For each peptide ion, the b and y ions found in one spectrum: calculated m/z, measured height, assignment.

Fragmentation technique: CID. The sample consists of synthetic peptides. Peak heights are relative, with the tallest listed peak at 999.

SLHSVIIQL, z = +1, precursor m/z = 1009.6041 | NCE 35
338.182[56] "b3"
373.245[12] "y3"
425.214[34] "b4"
486.329[3] "y4"
524.283[231] "b5"
585.397[20] "y5"
637.367[883] "b6"
672.429[17] "y6"
750.451[999] "b7"
809.488[205] "y7"
878.509[922] "b8"

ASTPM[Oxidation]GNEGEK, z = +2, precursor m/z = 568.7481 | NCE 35
260.124[23] "b3"
276.155[66] "y2"
317.146[13] "y6^2+"
333.177[66] "y3"
357.177[10] "b4"
390.663[52] "y7^2+"
439.190[950] "y8^2+"
462.219[52] "y4"
489.713[253] "y9^2+"
533.229[144] "y10^2+"
576.262[10] "y5"
633.284[188] "y6"
675.277[16] "b7"
780.319[43] "y7"
804.319[32] "b8"
861.341[999] "b9"
877.372[261] "y8"
978.420[23] "y9"
990.383[72] "b10"

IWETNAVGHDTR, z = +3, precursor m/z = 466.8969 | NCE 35
175.119[5] "y1"
196.100[1] "y3^2+"
264.630[5] "y4^2+"
276.167[115] "y2"
293.141[10] "y5^2+"
300.171[182] "b2"
342.675[7] "y6^2+"
378.193[5] "y7^2+"
391.194[16] "y3"
429.213[47] "b3"
435.215[15] "y8^2+"
485.739[106] "y9^2+"
504.749[2] "b9^2+"
528.253[8] "y4"
530.261[4] "b4"
550.260[999] "y10^2+"
562.262[71] "b10^2+"
585.274[40] "y5"
643.300[261] "y11^2+"
684.342[12] "y6"
715.341[12] "b6"
755.379[3] "y7"
814.409[2] "b7"
869.422[2] "y8"
871.431[1] "b8"
970.470[1] "y9"
1008.490[1] "b9"
1099.513[1] "y10"